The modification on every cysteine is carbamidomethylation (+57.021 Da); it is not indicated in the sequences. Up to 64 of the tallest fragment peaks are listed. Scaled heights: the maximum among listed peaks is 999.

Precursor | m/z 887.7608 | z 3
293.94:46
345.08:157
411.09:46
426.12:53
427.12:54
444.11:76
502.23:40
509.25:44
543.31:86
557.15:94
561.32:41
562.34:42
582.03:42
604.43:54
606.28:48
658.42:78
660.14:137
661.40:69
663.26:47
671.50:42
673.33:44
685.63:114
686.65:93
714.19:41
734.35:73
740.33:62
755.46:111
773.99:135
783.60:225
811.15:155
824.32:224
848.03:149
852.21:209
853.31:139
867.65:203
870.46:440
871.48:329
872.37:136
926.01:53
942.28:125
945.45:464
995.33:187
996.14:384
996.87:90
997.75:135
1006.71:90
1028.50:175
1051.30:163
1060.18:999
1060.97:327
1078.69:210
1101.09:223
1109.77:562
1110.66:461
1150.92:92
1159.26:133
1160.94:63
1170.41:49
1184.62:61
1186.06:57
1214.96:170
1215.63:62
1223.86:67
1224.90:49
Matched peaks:
| m/z | ion |
|---|---|
| 345.08 | b3 |
| 426.12 | b4-H2O |
| 427.12 | b4-NH3 |
| 444.11 | b4 |
| 543.31 | b5 |
| 658.42 | y5 |
| 685.63 | y13^2 |
| 755.46 | b7-H2O |
| 783.60 | y15^2 |
| 852.21 | b16^2 |
| 945.45 | y17^2 |
| 995.33 | y18^2 |
| 1060.18 | y19^2 |
| 1109.77 | y20^2 |
| 1159.26 | y21^2 |
| 1184.62 | y11-NH3 |
| 1223.86 | y22^2 |
Proposed peptide: SQEVVETM[+31.9898]CPVPAAATSNVHM[+15.9949]VKK
Confidence: 0.35
Could also be: SQEVVETM[+31.9898]CPVPAAATSNVH[+15.9949]MVKK (confidence 0.05)

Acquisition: This one is from Homo sapiens. The sample: strain: MCF-7; material: cells; extract: immunoprecipitate, in-gel trypsin digest. Digestion was done with trypsin. Fragment m/z values are accurate only to about 0.5.